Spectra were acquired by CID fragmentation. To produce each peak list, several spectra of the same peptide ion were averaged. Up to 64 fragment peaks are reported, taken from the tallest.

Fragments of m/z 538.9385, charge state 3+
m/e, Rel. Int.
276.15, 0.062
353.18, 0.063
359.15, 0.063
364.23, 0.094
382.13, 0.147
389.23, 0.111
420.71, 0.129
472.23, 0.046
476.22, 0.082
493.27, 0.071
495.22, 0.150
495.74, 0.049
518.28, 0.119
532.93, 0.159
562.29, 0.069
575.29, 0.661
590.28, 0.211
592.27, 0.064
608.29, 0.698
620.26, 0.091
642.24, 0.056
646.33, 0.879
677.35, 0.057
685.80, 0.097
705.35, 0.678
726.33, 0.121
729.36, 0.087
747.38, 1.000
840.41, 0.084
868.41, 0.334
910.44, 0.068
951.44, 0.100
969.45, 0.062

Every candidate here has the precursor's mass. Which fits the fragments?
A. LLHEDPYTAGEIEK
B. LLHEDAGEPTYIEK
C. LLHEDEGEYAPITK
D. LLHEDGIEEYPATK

Answer: A, LLHEDPYTAGEIEK.

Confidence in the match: 0.99
Fragment matches:
y2 276.15
y3 389.23
y4 518.28
y5 575.29
y6 646.33
y7 747.38
y8 910.44
b3 364.23
b4 493.27
b5 608.29
b6 705.35
b6^2 353.18
b7 868.41
b8 969.45
y7-18 729.36
y12-18^2 685.80
b5-18 590.28
b8-18 951.44
b8-18^2 476.22
a6 677.35
a7 840.41
p-18^3 532.93
int. TAGE 359.15
int. HED 382.13